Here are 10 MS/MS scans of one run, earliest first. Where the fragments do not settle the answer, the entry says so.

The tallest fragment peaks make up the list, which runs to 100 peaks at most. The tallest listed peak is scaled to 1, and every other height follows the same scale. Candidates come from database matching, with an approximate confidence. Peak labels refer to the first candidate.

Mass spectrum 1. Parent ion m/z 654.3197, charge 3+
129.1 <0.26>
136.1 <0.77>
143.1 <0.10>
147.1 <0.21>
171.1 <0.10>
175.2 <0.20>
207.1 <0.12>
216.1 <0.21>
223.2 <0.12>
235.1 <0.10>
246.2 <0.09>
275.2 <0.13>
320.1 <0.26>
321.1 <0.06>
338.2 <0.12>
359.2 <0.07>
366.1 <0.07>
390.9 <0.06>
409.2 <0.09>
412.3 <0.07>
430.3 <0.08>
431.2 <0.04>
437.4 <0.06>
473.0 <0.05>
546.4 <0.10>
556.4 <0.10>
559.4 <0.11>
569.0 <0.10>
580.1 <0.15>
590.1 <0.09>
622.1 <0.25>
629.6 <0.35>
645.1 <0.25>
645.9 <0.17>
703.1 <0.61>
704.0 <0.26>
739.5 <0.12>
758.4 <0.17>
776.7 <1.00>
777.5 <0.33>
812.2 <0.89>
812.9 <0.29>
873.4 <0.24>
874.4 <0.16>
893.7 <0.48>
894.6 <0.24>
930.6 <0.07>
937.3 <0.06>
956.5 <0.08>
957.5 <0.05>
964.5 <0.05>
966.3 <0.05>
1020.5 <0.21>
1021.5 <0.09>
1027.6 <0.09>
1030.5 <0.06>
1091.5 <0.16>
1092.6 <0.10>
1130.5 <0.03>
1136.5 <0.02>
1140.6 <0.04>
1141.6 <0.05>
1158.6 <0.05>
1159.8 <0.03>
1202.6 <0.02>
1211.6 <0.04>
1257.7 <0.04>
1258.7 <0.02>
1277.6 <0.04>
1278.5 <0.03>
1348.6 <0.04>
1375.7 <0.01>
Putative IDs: none found
Precursor neutral mass: 1959.937 Da

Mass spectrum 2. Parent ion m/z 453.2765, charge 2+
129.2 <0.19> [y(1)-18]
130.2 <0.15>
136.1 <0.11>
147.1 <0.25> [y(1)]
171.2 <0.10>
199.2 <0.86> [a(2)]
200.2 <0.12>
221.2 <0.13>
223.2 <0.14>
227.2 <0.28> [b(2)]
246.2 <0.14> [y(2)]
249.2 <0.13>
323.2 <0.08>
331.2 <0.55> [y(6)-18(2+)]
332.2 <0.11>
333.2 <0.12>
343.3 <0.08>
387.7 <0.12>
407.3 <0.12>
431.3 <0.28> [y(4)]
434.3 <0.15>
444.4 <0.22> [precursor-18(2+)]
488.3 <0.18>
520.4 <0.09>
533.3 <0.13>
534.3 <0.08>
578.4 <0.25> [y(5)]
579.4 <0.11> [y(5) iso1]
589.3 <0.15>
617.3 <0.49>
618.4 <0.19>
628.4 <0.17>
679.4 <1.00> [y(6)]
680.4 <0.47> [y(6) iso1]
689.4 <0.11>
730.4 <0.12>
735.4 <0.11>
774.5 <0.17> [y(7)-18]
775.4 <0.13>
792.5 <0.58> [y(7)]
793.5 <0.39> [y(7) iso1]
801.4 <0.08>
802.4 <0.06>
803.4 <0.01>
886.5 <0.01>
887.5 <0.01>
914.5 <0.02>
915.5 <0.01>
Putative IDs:
1. ILTFGQVK: 0.90
Chemical formula: C43H72N10O11
Precursor neutral mass: 904.538 Da

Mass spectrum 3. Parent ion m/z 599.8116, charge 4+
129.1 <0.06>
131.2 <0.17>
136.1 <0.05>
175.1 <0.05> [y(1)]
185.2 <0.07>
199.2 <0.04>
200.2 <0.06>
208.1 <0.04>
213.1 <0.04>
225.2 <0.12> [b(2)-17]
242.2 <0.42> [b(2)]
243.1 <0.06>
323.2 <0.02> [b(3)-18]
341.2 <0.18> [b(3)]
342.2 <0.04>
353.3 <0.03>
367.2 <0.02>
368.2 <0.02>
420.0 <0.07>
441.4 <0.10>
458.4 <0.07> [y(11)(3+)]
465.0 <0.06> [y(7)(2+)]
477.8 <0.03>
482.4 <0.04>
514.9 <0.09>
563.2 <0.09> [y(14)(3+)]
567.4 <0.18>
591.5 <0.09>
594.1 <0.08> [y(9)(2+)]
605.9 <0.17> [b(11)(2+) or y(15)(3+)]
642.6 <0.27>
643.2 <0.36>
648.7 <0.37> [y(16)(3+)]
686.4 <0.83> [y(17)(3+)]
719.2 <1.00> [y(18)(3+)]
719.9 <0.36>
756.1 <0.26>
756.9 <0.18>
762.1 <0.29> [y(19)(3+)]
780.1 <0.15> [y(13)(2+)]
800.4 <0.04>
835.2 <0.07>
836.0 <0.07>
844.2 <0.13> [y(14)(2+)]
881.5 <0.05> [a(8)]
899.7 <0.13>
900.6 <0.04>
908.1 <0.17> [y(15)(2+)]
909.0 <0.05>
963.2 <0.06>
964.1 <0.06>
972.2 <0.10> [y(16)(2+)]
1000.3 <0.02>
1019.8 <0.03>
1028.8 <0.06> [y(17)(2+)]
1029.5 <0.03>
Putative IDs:
1. IQVLQQQADDAEERAERLQR: 0.98
Chemical formula: C98H166N34O36
Precursor neutral mass: 2395.217 Da

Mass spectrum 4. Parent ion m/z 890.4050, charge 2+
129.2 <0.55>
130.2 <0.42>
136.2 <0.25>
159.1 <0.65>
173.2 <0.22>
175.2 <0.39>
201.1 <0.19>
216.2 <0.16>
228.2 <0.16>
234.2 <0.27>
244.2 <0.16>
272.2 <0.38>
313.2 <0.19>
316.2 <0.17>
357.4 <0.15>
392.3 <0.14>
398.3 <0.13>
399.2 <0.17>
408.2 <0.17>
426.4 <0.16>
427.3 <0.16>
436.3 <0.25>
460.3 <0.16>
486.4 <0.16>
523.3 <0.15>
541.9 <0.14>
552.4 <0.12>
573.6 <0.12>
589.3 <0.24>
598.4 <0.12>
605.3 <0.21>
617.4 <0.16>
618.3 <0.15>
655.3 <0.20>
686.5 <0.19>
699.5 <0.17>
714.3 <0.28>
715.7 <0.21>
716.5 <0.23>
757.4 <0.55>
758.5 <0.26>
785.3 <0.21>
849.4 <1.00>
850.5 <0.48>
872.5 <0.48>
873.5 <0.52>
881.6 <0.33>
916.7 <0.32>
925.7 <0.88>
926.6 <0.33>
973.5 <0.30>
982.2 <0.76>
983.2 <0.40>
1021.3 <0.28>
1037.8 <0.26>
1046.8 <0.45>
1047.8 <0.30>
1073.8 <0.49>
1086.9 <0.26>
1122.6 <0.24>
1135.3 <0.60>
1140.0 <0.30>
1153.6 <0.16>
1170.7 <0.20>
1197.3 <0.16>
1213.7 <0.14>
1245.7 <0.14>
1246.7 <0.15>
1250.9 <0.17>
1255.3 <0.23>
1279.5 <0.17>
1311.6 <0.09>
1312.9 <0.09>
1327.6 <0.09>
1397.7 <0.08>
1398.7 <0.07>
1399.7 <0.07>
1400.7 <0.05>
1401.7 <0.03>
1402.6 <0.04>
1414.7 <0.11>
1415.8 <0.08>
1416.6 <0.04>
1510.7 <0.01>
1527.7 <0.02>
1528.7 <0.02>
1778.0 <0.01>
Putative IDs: unknown
Precursor neutral mass: 1778.795 Da

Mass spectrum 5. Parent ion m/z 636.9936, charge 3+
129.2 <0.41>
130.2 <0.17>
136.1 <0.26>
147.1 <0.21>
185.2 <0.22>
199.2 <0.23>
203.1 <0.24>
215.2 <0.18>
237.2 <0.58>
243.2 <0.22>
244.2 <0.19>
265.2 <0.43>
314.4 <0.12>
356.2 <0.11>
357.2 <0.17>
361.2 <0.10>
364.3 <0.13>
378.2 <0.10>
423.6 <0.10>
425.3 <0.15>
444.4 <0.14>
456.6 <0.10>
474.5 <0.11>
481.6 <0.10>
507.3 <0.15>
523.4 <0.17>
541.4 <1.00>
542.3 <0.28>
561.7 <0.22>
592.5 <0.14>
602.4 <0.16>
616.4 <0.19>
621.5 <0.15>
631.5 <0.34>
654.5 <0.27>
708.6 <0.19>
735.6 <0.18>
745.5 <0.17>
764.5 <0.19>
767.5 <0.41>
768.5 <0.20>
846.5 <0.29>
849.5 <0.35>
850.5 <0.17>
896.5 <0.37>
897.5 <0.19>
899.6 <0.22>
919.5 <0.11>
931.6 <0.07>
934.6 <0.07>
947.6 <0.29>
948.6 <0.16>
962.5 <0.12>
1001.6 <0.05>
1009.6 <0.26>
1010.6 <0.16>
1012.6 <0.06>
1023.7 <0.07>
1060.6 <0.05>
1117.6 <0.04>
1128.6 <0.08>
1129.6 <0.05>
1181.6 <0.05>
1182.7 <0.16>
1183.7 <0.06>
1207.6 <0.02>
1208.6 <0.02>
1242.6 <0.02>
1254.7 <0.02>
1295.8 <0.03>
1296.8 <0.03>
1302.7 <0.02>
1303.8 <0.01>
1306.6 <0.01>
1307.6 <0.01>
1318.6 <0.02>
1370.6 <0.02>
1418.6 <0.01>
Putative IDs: no confident match
Precursor neutral mass: 1907.959 Da

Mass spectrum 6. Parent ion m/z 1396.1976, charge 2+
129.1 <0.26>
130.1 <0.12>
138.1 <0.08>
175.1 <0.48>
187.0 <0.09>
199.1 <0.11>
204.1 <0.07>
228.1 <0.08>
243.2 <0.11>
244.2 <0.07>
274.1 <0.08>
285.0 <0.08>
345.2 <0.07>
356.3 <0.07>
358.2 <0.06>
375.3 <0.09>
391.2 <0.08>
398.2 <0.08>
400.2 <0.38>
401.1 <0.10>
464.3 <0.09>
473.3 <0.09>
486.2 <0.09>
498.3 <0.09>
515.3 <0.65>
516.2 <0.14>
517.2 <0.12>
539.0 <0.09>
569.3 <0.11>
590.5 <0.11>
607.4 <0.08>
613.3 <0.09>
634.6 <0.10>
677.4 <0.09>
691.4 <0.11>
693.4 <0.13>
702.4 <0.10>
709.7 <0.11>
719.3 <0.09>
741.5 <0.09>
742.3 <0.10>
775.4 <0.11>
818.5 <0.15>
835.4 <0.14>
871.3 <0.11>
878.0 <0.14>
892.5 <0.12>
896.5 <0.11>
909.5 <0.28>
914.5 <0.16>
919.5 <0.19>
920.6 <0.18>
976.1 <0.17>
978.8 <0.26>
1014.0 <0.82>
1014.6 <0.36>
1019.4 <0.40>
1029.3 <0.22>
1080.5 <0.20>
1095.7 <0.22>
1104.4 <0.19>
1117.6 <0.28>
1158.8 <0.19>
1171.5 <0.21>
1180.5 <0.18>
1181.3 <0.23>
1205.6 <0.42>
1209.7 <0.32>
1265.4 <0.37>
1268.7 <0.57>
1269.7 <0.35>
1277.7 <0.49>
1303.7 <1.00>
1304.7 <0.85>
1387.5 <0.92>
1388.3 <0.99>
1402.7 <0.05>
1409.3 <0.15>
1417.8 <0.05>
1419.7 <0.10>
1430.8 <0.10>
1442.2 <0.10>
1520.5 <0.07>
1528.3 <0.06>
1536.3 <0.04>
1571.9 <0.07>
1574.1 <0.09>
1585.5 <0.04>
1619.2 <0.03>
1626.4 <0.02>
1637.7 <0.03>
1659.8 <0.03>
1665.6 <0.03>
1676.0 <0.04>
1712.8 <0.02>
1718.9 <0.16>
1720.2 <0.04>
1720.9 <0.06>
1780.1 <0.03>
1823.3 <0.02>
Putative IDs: none found
Precursor neutral mass: 2790.381 Da

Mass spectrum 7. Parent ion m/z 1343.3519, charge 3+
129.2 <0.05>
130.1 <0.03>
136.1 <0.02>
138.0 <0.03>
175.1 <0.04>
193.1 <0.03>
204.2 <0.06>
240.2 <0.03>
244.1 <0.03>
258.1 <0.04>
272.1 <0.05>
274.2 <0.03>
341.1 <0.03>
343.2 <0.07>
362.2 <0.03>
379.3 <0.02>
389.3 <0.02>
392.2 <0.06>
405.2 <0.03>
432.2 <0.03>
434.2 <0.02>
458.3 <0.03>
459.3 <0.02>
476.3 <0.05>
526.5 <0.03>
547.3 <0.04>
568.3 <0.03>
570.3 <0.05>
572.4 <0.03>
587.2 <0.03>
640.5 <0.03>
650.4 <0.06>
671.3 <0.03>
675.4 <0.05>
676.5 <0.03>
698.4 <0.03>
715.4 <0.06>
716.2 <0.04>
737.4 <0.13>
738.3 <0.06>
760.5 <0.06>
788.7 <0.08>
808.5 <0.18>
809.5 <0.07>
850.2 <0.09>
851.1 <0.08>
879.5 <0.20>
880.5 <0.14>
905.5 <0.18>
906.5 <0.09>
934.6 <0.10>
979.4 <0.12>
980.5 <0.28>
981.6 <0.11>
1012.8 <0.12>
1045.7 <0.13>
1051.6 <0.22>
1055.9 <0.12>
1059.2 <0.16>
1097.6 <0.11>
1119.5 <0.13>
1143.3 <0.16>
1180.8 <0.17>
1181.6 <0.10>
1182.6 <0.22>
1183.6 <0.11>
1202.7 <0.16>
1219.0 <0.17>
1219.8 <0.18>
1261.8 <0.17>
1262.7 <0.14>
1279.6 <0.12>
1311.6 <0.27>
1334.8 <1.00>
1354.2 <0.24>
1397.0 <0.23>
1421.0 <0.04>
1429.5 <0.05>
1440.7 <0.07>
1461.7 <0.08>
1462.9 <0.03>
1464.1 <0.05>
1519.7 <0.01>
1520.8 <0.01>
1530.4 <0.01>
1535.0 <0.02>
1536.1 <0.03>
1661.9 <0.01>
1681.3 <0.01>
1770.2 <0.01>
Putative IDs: none found
Precursor neutral mass: 4027.034 Da

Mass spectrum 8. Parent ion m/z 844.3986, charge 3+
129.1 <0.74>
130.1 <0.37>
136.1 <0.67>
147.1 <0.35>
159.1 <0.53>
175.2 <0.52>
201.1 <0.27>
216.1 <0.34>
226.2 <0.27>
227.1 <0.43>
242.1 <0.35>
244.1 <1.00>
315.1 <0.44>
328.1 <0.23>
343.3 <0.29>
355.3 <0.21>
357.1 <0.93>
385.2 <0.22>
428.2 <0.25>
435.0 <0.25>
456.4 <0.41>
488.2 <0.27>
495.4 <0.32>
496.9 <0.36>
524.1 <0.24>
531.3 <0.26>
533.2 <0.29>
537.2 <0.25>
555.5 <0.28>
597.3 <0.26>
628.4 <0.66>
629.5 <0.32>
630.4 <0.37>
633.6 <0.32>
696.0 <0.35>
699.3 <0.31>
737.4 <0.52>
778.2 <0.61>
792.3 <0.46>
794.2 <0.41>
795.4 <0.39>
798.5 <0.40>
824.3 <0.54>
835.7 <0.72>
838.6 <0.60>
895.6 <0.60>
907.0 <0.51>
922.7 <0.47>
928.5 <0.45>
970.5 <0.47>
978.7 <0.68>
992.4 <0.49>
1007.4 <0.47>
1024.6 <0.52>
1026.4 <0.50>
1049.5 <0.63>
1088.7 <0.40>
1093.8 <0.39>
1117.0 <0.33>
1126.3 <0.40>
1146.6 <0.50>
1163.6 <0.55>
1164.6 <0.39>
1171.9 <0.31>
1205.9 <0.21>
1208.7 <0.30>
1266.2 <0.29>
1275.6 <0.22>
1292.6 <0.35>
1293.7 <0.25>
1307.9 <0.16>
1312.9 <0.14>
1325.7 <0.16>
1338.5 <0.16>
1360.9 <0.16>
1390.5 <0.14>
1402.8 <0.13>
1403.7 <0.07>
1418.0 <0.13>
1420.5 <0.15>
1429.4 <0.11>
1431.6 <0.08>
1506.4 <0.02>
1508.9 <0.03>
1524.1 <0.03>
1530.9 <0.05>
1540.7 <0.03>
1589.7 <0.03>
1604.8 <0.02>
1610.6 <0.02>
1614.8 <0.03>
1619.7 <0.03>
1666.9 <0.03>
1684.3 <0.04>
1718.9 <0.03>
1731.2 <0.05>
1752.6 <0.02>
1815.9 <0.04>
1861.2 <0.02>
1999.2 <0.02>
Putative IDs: unassigned
Precursor neutral mass: 2530.174 Da

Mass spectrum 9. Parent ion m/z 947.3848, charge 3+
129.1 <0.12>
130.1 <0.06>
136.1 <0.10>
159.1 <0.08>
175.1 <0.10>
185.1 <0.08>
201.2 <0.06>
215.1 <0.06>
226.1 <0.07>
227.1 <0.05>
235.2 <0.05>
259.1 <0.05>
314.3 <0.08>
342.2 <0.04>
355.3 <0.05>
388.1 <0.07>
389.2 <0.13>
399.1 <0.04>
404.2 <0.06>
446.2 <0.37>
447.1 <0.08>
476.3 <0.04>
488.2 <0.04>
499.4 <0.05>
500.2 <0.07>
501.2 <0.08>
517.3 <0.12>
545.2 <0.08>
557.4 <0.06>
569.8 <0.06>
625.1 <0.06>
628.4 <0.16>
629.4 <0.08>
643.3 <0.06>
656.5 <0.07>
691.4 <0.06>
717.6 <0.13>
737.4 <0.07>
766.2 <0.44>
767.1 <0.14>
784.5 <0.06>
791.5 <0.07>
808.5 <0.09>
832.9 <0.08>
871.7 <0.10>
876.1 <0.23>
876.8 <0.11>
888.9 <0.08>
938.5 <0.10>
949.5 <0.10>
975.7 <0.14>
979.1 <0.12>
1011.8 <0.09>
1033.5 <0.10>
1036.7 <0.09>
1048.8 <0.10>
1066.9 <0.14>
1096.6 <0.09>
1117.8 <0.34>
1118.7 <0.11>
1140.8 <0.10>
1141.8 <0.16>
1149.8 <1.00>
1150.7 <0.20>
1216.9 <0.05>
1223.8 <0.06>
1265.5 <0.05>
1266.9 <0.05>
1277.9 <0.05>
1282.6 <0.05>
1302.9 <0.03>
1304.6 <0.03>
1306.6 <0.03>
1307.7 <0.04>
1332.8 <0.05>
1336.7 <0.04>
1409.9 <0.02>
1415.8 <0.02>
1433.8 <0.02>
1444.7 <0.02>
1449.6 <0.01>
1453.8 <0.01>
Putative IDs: unknown
Precursor neutral mass: 2839.133 Da

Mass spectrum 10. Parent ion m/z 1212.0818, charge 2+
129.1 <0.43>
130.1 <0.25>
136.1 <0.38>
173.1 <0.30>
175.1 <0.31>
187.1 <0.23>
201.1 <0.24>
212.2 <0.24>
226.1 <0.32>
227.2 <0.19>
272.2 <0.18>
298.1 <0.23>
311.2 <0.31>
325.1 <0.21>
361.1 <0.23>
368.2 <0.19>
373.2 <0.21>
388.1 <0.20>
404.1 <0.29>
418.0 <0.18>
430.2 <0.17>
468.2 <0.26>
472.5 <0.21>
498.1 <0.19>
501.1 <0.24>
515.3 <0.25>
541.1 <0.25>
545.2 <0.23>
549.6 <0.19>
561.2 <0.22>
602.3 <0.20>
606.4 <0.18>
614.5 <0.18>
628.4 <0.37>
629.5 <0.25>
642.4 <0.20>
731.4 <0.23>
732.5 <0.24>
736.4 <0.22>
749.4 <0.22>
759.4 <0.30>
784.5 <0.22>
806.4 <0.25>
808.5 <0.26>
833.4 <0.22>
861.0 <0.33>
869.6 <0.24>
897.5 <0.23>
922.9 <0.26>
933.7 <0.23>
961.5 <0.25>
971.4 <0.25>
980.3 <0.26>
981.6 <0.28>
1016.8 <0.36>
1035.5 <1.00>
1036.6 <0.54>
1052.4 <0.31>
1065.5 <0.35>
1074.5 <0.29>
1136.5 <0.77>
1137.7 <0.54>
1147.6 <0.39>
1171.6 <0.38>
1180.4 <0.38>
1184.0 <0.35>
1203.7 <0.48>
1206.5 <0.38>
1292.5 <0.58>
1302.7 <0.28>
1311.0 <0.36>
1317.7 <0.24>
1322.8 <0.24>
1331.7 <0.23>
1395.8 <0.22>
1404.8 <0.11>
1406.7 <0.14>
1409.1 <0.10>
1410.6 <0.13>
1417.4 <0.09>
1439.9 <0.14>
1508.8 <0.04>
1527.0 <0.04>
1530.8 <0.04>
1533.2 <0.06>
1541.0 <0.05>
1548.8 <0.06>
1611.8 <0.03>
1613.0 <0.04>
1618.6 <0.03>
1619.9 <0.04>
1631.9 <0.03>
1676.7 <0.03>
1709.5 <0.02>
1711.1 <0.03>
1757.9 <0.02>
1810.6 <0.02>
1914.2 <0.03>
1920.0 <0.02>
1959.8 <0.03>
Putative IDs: no peptide assigned
Precursor neutral mass: 2422.149 Da

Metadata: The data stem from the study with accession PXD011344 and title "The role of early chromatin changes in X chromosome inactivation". Derived from Mus musculus. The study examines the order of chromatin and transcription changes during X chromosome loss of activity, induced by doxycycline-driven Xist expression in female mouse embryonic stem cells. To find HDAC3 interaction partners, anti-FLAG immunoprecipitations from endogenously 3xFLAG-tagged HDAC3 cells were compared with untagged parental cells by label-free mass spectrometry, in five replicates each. The sample: strain: TX1072 female embryonic stem cell line or derived clone; material: embryonic stem cell nuclear extract; extract: anti-FLAG immunoprecipitation, on-bead digest. Enzyme used for proteolysis: trypsin. Setup: Orbitrap Fusion, HCD. The fragment scans are low resolution (about ±0.5 m/z).